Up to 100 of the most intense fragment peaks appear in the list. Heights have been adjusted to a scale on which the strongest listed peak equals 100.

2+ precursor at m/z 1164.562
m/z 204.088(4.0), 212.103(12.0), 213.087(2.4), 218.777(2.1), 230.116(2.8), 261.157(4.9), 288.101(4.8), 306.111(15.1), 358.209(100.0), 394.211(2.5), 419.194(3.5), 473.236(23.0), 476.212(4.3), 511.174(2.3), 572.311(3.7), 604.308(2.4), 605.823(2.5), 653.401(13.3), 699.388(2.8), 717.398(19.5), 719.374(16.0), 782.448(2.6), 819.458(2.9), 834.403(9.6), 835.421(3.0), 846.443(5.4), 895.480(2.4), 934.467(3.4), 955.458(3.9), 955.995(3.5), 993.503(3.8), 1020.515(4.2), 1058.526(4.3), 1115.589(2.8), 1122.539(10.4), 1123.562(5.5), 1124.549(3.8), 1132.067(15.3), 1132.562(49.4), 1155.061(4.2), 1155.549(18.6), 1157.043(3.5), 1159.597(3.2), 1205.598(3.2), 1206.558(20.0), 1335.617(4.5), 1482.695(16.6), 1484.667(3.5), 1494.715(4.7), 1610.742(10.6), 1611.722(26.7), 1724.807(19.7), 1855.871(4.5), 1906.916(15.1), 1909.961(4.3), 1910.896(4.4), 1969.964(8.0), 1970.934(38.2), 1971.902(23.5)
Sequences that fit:
1) GTM[Oxidation]LGKIEFEGQ[Deamidated]SVDFVDPNK, probability 95%
Mods: oxidation on M3 and deamidation on Q12
Elemental formula: C102H158N24O36S
Protein match: Carbamoyl-phosphate synthase [ammonia], mitochondrial (Cps1, Q8C196)
Position in protein: 177-197
Taxon: Mus musculus
Measured neutral mass: 2327.109 Da
Residues whose order the peaks leave open: G1-M3, G11-Q12, S13-V14, N20-K21
Labelled peaks: 261.157 [y2]; 358.209 [y3]; 473.236 [y4]; 572.311 [y5]; 719.374 [y6]; 834.403 [y7]; 1020.515 [y9]; 1206.558 [y11]; 1335.617 [y12]; 1482.695 [y13]; 1611.722 [y14]; 1724.807 [y15]; 955.458 [y17^2]; 306.111 [b3]; 419.194 [b4]; 476.212 [b5]; 604.308 [b6]; 717.398 [b7]; 846.443 [b8]; 993.503 [b9]; 1122.539 [b10]; 1494.715 [b14]; 1855.871 [b17]; 1970.934 [b18]; 288.101 [b3-H2O]; 653.401 [b7-CH4SO]; 699.388 [b7-H2O]; 1906.916 [b18-CH4SO]; 1132.562 [prec-CH4SO^2]; 1155.549 [prec-H2O^2]; 212.103 [int. PN]; 213.087 [int. DP]

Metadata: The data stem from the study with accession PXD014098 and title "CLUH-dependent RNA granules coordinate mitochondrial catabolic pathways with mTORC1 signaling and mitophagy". This one is from Mus musculus. Sample details: material: primary hepatocytes; genotype: liver-specific Cluh knockout. Cleavage enzyme: trypsin. Spectra were acquired by HCD fragmentation; the instrument was Q Exactive.